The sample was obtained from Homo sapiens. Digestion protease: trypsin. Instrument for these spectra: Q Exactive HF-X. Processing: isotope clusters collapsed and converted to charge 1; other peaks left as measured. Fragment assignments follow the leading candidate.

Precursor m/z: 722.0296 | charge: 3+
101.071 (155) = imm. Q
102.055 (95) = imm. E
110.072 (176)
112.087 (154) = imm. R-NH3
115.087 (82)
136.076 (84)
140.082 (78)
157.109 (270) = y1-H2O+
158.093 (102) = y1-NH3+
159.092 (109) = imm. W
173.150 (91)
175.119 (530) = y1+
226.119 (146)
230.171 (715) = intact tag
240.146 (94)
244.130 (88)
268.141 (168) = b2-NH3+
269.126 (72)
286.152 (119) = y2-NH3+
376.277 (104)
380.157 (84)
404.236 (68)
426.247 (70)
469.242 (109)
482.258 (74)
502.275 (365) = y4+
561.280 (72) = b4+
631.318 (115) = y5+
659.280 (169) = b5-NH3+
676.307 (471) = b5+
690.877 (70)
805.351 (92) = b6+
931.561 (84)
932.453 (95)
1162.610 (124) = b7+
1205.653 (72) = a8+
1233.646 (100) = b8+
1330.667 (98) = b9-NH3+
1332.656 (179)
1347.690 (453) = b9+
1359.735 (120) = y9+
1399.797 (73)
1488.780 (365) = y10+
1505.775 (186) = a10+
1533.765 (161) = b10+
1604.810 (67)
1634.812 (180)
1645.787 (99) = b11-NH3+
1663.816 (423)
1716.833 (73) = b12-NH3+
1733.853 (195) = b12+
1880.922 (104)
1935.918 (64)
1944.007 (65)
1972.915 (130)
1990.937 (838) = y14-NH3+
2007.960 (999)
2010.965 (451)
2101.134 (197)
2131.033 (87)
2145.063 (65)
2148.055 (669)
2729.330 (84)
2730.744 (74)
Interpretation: RQFEDEK[+229.1629]ANWEAQQR 0.99
PTMs: a TMT 6/10/11-plex tag on K7; Precursor error: +0.4 ppm; Share of listed intensity explained: 54%; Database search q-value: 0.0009; Protein match: Septin-7 (SEPTIN7, Q16181); Location: 402-416; Organism: Homo sapiens; Residues whose order the peaks leave open: R1-E4